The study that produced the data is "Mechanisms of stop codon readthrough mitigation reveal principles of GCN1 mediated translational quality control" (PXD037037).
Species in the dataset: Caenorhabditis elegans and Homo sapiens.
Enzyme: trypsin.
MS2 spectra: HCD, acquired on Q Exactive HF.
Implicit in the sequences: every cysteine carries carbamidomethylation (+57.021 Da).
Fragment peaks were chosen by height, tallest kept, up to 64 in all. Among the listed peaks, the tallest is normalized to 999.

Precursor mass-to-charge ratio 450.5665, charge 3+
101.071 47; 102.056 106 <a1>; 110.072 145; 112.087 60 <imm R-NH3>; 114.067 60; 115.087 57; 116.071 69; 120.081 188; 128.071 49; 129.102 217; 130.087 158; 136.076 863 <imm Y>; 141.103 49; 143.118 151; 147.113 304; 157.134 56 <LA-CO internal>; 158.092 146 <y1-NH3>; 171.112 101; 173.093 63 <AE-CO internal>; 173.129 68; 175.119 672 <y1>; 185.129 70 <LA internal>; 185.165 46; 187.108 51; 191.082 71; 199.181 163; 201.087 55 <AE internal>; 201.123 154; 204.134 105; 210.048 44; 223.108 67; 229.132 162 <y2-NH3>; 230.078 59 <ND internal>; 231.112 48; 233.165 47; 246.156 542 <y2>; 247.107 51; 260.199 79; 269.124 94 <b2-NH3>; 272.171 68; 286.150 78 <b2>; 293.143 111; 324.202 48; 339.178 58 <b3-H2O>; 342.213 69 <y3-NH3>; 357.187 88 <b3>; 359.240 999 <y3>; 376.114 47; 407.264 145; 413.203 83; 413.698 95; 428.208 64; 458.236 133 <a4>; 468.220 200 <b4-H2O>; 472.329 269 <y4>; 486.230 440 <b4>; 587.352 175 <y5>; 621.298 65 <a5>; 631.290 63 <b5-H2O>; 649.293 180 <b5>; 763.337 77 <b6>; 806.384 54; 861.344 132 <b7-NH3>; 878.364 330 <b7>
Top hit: ERAEYNDLLAR
Confidence in the match: 0.99
PTMs: none
Molecular formula: C57H92N18O20
Calculated monoisotopic mass: 1348.6735 Da
Explained intensity: 66%
Backbone bonds with an ion: 9 of 10
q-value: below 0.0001
Protein's organism: Caenorhabditis elegans
Order taken from the database: E1-R2